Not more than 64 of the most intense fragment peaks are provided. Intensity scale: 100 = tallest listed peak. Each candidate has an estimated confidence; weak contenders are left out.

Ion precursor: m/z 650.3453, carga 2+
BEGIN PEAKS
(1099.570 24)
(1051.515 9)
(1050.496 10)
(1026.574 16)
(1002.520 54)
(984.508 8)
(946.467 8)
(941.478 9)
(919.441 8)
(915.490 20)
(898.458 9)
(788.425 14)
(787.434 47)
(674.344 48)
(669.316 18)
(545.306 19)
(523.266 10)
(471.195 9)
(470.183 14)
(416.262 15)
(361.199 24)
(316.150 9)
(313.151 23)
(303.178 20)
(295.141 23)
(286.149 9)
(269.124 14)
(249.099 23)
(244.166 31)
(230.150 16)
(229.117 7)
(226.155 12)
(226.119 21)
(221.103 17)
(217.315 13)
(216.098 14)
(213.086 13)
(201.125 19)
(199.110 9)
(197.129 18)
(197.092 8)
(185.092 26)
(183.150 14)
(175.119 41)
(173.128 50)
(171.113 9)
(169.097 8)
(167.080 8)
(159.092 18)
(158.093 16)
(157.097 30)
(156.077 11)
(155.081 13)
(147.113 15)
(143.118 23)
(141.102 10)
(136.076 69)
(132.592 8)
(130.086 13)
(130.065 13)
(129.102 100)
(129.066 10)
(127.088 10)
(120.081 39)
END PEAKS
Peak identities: y(1) +R at 175.119, y(2) +Q at 303.178, y(3) +L at 416.262, y(4) +E at 545.306, y(5) +E at 674.344, y(6) +L at 787.434, y(7) +Q at 915.490, y(8) +S at 1002.520, y(9) +P at 1099.570, b(2) +LS at 201.125, y(1)-NH3 at 158.093, y(2)-NH3 at 286.149, y(7)-NH3 at 898.458, y(8)-H2O at 984.508, a(2) at 173.128, internal PSQ-H2O at 295.141, internal PSQ at 313.151
What it could be:
  LSPSQLEELQR, fairly high
Chemical formula: C55H94N16O20
Monoisotopic mass: 1298.6830 Da
Mass error: -5.4 ppm
Share of listed intensity explained: 35%
Bonds covered: 9 of 10
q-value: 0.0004
Neutral mass: 1298.676 Da
Order not fixed by the main ion series: L1-S2

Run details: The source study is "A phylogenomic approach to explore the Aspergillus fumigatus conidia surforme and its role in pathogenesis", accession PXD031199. Proteolysis was carried out with trypsin. The instrument in this experiment was Q Exactive HF.